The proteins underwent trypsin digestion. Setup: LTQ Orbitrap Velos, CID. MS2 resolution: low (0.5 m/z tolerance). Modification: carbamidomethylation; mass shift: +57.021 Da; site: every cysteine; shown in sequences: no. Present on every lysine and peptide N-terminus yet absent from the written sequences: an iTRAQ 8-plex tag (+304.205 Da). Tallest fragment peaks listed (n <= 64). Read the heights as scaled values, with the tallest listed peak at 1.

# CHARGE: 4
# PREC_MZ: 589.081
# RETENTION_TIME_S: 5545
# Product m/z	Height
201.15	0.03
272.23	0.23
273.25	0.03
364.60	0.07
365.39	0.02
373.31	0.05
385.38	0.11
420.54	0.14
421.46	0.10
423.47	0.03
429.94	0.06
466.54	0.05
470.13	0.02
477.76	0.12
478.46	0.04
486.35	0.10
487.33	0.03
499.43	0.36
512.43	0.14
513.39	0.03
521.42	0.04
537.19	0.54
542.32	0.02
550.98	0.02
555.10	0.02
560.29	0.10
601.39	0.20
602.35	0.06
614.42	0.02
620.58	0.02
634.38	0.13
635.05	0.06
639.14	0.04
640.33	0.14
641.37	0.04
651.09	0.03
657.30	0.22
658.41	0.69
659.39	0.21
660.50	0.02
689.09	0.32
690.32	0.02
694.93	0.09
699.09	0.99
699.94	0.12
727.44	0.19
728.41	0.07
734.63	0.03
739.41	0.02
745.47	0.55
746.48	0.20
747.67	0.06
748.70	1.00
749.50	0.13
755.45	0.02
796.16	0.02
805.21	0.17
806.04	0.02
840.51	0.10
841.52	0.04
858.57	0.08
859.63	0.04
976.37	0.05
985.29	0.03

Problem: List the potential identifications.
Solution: DGHNLISLLEVLSGDTLPR (confident, 99%)

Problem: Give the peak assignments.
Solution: 748.70 = b11^2, 699.09 = b10^2, 658.41 = y6, 745.47 = y7, 272.23 = y2, 657.30 = y12^2, 659.39 = y6 isotope, 746.48 = y7 isotope, 601.39 = y5, 727.44 = y7-H2O, 805.21 = b12^2, 640.33 = y6-H2O, 634.38 = b9^2, 477.76 = b6^2, 385.38 = y3, 486.35 = y4, 840.51 = y8-H2O, 858.57 = y8, 602.35 = y5 isotope, 373.31 = y7^2, 859.63 = y8 isotope, 521.42 = b7^2, 487.33 = y4 isotope, 985.29 = b16^2, 614.42 = b3

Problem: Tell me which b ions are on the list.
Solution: b3, b6, b7, b9, b10, b11, b12 and b16.

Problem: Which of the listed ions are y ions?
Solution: y2, y3, y4, y5, y6, y7, y8 and y12.